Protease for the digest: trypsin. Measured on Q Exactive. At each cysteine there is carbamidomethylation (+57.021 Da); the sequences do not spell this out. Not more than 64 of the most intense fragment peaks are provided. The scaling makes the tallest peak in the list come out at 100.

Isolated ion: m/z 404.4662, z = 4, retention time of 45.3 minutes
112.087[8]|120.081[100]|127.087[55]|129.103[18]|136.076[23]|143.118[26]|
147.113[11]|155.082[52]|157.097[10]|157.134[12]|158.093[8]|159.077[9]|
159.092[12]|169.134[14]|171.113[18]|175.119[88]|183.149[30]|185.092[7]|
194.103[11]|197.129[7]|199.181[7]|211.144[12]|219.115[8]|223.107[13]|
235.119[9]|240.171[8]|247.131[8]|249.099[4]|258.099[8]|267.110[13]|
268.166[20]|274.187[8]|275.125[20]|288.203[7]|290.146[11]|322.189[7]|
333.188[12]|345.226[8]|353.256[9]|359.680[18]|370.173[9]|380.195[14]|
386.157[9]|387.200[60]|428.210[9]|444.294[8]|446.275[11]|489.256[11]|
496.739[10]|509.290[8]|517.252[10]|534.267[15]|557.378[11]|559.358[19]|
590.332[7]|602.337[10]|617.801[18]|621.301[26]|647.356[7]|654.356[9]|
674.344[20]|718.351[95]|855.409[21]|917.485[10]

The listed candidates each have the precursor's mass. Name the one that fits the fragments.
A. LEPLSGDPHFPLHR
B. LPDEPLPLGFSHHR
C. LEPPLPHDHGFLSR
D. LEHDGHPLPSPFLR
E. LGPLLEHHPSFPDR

E, namely LGPLLEHHPSFPDR. How many b and y ions match? 1 for A, 2 for B, 1 for C, 3 for D and 15 for E.

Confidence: 99%
What each peak is:
175.12  y1
290.15  y2
387.20  y3
194.10  y3(2+)
534.27  y4
621.30  y5
718.35  y6
359.68  y6(2+)
855.41  y7
428.21  y7(2+)
496.74  y8(2+)
617.80  y10(2+)
674.34  y11(2+)
171.11  b2
268.17  b3
158.09  y1-NH3
370.17  y3-NH3
654.36  b12-H2O(2+)
143.12  a2
240.17  a3
127.09  internal GP-CO
155.08  internal GP
157.10  internal PS-CO
183.15  internal PL-CO
185.09  internal PS
211.14  internal PL
235.12  internal HP
247.13  internal HH-CO
249.10  internal EH-H2O
267.11  internal EH
275.13  internal HH
380.20  internal LEH
517.25  internal LEHH
590.33  internal PLLEH
112.09  imm R-NH3
120.08  imm F